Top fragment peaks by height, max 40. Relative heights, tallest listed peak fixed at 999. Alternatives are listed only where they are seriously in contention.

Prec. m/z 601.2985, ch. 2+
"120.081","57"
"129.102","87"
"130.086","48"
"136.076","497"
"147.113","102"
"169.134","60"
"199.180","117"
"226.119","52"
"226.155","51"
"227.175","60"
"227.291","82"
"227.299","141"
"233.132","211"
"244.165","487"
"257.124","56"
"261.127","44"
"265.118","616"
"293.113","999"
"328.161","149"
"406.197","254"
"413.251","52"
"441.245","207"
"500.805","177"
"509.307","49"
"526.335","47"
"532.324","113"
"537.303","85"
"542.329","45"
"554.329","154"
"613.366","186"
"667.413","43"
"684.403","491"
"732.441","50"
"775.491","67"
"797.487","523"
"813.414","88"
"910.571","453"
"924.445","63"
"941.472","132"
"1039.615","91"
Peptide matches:
* M(ox)IQFDQYIK - uncertain, 60%
Peaks accounted for:
136.076,immonium Y
233.132,a2
941.472,y7
147.113,y1
813.414,y6
129.102,y1-H2O
924.445,y7-NH3
120.081,immonium F
130.086,y1-NH3
261.127,b2

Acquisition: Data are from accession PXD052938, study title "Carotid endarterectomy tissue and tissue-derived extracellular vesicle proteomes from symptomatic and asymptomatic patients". The sample originates from Homo sapiens. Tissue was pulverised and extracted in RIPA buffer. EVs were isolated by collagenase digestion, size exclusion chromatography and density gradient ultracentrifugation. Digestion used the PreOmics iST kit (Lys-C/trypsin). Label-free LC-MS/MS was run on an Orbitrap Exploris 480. Enzyme used for proteolysis: trypsin. Spectra were acquired by HCD fragmentation; the instrument was Orbitrap Exploris 480.